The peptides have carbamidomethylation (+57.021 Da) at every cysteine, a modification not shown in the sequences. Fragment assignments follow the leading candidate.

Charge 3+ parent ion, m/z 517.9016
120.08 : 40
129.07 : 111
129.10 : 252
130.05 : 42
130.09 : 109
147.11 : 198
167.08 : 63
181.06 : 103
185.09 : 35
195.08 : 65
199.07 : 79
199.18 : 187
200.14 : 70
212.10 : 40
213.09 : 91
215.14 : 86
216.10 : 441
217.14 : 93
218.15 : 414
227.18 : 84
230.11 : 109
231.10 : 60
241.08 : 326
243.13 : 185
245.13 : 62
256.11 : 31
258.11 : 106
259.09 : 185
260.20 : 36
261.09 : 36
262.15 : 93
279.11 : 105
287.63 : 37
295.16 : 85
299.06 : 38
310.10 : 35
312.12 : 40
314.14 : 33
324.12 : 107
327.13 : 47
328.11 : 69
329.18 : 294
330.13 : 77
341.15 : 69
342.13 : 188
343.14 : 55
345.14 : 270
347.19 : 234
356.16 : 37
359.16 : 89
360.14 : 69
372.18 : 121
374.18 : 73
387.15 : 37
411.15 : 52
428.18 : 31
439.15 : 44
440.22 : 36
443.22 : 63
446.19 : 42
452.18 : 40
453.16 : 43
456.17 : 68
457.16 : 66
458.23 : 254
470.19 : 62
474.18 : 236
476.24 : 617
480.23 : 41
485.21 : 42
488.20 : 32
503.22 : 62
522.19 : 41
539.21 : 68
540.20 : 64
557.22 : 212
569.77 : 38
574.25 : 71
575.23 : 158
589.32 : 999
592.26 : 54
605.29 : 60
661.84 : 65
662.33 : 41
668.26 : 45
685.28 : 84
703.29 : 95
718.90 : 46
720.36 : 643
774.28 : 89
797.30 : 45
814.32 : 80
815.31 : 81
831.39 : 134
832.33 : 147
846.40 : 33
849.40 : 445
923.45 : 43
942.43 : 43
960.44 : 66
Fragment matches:
129.10,y_1-H2O
130.09,y_1-NH3
147.11,y_1
199.07,b_2-NH3
200.14,y_2-H2O
212.10,internal-TQ-H2O
213.09,internal-ET-H2O
215.14,internal-LE-CO
216.10,b_2
217.14,internal-ML-CO
218.15,y_2
230.11,internal-TQ
231.10,internal-ET
241.08,internal-EE-H2O
243.13,internal-LE
245.13,internal-ML
258.11,internal-QE
259.09,internal-EE
261.09,internal-EM
295.16,y_5++
312.12,internal-EEA-H2O
327.13,b_3-H2O
328.11,b_3-NH3
329.18,y_3-H2O
330.13,internal-EEA
341.15,internal-ETQ-H2O
342.13,internal-EET-H2O
345.14,b_3
347.19,y_3
356.16,internal-EML-H2O
359.16,internal-ETQ
360.14,internal-EET
372.18,internal-LEE
374.18,internal-EML
387.15,internal-QEE
443.22,internal-LEEA
446.19,a_4
456.17,b_4-H2O
457.16,b_4-NH3
458.23,y_4-H2O
474.18,b_4
476.24,y_4
480.23,y_8-H2O++
488.20,internal-QEET
503.22,internal-EMLE
557.22,b_5-H2O
575.23,b_5
589.32,y_5
685.28,b_6-H2O
703.29,b_6
720.36,y_6
814.32,b_7-H2O
815.31,b_7-NH3
831.39,y_7-H2O
832.33,b_7
849.40,y_7
960.44,y_8-NH3
Best hit: SQEETQEMLEEAK - 0.99
Formula: C62H102N16O28S; Error: +3.8 ppm; Intensity explained: 79%; Cleavages seen: 11 of 12; From protein: Prefoldin subunit 4 (PFDN4, Q9NQP4); Position in protein: 79-91; Taxon: Homo sapiens; Observed mass: 1550.683 Da

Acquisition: Sample origin: Homo sapiens. Peptide fragmentation: HCD.